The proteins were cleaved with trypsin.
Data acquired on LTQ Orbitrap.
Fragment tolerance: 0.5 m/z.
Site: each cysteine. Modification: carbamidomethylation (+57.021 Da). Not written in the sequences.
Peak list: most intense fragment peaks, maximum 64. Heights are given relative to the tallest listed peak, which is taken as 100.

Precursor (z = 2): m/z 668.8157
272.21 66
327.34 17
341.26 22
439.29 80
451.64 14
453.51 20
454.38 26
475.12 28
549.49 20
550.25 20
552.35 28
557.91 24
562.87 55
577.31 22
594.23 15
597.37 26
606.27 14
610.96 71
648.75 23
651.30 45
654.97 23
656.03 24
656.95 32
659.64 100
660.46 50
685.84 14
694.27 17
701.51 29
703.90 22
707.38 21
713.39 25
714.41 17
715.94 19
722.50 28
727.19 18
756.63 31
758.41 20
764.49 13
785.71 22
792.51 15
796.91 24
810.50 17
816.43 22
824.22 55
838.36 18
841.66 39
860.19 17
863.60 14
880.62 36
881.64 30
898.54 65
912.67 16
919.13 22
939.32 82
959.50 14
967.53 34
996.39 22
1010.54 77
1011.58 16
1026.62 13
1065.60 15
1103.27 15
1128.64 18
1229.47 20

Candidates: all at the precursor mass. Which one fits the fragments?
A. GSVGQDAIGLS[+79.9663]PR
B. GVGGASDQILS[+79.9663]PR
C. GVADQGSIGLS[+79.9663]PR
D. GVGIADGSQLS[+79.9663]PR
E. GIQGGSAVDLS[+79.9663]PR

D
Per candidate, the matched b and y ions number 8 for A, 7 for B, 7 for C, 11 for D and 6 for E.

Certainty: high, 99%
Fragment matches:
272.21,y2+
439.29,y3+
552.35,y4+
824.22,y7+
939.32,y8+
1010.54,y9+
327.34,b4+
898.54,b10+
1065.60,b11+
341.26,y3-H3PO4+
454.38,y4-H3PO4+
841.66,y8-H3PO4+
967.53,b11-H3PO4+
659.64,precursor-H2O++
1011.58,y9+ M+1